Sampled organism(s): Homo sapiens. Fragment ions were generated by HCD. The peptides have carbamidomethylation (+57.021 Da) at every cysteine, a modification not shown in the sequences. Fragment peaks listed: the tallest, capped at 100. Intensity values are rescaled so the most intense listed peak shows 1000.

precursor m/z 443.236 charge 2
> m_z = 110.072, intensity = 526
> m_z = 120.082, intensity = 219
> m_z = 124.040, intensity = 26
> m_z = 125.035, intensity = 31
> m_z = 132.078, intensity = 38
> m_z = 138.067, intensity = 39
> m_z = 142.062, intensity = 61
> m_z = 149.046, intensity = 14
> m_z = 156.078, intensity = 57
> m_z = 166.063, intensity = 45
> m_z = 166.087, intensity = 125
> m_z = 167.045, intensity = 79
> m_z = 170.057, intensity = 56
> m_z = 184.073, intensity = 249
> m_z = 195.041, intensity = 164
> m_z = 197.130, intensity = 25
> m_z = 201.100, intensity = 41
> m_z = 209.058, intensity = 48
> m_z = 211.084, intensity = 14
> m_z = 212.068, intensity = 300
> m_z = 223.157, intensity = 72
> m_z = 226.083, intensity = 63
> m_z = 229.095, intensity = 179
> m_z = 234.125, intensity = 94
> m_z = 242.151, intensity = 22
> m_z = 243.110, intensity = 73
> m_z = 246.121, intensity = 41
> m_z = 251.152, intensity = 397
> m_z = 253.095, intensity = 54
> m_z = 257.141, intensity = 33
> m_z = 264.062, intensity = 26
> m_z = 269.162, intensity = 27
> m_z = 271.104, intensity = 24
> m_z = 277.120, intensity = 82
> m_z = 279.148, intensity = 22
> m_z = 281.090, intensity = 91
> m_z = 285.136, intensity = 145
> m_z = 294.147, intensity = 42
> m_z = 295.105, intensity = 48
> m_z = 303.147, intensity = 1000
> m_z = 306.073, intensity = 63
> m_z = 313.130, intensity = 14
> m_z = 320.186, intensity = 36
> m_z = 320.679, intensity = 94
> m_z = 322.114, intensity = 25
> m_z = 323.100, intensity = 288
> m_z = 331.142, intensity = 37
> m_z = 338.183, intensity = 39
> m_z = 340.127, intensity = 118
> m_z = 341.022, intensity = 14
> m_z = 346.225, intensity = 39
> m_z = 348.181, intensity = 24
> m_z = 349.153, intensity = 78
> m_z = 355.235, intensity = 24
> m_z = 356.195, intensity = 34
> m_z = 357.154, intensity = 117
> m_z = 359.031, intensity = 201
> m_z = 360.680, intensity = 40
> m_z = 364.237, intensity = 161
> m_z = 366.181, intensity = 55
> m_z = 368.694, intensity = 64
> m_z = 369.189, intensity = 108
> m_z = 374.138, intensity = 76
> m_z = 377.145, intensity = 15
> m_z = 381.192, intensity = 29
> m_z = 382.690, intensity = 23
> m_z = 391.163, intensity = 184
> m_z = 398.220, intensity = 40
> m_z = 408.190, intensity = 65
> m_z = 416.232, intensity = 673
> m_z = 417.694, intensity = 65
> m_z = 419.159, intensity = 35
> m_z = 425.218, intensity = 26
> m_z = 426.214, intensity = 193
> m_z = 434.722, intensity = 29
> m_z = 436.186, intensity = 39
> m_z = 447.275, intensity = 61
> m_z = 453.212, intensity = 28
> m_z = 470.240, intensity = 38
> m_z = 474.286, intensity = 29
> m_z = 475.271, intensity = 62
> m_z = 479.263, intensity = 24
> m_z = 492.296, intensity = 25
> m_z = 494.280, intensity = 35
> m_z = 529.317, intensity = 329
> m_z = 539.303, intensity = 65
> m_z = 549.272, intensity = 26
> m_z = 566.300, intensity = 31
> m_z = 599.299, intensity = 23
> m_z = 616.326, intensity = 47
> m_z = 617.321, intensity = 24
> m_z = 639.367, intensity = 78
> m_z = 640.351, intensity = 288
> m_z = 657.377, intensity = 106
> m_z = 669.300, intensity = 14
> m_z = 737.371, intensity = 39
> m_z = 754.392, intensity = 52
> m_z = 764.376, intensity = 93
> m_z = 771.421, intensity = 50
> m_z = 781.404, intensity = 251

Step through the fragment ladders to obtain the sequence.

The precursor at m/z 443.236, charge 2+, has a neutral mass of 884.457 Da.

Starting from water plus a proton (19.018), the y series reads from the C-terminus:
y1 166.087: +147.069 = F
y2 303.147: +137.060 = H
y3 416.232: +113.085 = L/I
y4 529.317: +113.085 = L/I
y5 657.377: +128.060 = Q
y6 771.421: +114.044 = N
From the end of the y ladder to the whole peptide (MH+): 114.04 = N

In the b series, reading runs from the N-terminus and begins at a proton (1.007):
b2 229.095: +228.088 = a gap that fits M + P, or N + N (order open)
b3 357.154: +128.059 = Q
b4 470.240: +113.086 = L/I
What remains between the final b ion and the whole peptide (MH+, less water)? 397.21 = an open gap

Peptide: NNQLLHF | calculated mass: 884.450 Da. These steps cannot tell L from I.

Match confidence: 99%
Labelled peaks:
- immonium H, 110.07
- immonium F, 120.08
- y_1, 166.09
- a_2, 201.10
- b_2-H2O, 211.08
- b_2-NH3, 212.07
- LH-CO internal, 223.16
- b_2, 229.10
- QL internal, 242.15
- NQ internal, 243.11
- LH internal, 251.15
- y_2-H2O, 285.14
- y_2, 303.15
- y_5-NH3(2+), 320.68
- b_3-NH3, 340.13
- QLL internal, 355.24
- NQL internal, 356.20
- b_3, 357.15
- LLH internal, 364.24
- y_3-H2O, 398.22
- y_3, 416.23
- prec-NH3(2+), 434.72
- b_4-NH3, 453.21
- b_4, 470.24
- QLLH internal, 492.30
- y_4, 529.32
- b_5-NH3, 566.30
- y_5-NH3, 640.35
- y_5, 657.38
- y_6-NH3, 754.39
- y_6, 771.42